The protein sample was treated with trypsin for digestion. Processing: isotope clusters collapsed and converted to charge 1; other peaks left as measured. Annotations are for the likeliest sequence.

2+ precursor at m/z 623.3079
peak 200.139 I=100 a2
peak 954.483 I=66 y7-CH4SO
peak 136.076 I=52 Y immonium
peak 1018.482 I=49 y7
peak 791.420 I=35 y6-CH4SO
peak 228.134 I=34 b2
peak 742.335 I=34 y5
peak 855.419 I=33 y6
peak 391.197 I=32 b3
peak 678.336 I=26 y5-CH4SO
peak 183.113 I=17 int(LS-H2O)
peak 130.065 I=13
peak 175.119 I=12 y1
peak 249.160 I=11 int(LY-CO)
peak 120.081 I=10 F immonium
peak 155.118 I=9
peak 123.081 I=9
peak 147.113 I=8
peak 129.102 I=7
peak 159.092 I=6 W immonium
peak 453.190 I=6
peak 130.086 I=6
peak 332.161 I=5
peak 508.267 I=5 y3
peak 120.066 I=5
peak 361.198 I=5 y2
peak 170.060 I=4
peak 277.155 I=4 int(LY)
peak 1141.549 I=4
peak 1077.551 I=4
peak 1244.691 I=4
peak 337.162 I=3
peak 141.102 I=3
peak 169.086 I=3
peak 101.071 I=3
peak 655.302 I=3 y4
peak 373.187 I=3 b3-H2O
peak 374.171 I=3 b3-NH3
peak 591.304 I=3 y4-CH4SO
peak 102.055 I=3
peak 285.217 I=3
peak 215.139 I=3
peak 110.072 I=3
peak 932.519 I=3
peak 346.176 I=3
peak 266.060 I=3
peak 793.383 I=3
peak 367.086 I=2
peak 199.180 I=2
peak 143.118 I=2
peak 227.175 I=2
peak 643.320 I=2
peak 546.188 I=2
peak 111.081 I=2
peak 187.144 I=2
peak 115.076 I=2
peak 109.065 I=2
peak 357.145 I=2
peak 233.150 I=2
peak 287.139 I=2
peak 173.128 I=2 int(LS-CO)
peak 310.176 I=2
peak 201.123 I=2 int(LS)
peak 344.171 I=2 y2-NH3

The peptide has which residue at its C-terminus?
The residue is arginine (R).

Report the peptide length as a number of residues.
9 amino acid residues.

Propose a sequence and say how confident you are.
NLYLSM[Oxidation]FWR [99%]

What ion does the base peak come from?
The peak at m/z 200.139 is the ion a2, which here means the first 2 residues (NL), charge 1+, minus CO.